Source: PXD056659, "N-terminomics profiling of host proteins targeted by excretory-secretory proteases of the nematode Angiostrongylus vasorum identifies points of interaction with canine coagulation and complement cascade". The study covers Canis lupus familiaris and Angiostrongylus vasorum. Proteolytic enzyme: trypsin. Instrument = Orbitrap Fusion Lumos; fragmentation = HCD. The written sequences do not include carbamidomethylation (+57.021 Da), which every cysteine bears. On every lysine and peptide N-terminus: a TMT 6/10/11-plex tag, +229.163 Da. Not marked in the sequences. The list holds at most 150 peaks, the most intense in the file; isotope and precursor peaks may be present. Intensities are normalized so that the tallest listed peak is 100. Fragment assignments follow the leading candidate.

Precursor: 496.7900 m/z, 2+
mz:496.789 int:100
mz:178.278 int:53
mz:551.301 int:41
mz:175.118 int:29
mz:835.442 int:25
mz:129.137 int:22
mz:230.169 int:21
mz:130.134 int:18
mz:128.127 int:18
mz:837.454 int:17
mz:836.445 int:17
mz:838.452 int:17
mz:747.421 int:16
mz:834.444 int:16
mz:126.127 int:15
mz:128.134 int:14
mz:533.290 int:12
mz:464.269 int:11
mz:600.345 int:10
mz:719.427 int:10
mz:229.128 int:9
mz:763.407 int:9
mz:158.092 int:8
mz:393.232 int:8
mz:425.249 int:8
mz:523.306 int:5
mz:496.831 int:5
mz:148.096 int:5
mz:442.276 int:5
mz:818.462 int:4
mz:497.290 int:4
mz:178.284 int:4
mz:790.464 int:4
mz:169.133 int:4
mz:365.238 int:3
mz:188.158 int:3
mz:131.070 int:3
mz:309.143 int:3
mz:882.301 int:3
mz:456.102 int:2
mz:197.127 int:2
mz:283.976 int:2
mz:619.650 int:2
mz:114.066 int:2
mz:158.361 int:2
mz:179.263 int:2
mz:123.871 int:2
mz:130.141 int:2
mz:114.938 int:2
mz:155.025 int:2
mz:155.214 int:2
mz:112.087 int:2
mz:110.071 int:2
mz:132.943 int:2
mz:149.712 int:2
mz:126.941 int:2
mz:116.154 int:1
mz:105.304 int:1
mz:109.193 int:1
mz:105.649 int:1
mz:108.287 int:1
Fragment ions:
112.087  R-NH3 immonium
126.127  reporter ion
128.127  reporter ion
128.134  reporter ion
129.137  reporter ion
130.134  reporter ion
130.141  reporter ion
158.092  y1-NH3
169.133  int PV-CO
175.118  y1
197.127  int PV
229.128  y2-NH3
230.169  tag ion
365.238  a1
393.232  b1
425.249  y4-NH3
442.276  y4
464.269  b2
496.789  precursor 2+
497.290  precursor 2+ 13C
523.306  a3
533.290  b3-H2O
551.301  b3
600.345  y6
719.427  a5
747.421  b5
790.464  a6
818.462  b6
Candidates, best first:
- YASPVAR (confidence 95%)
Chemical formula: C42[13C]4H74N11[15N]O12
Mass error: +0.1 ppm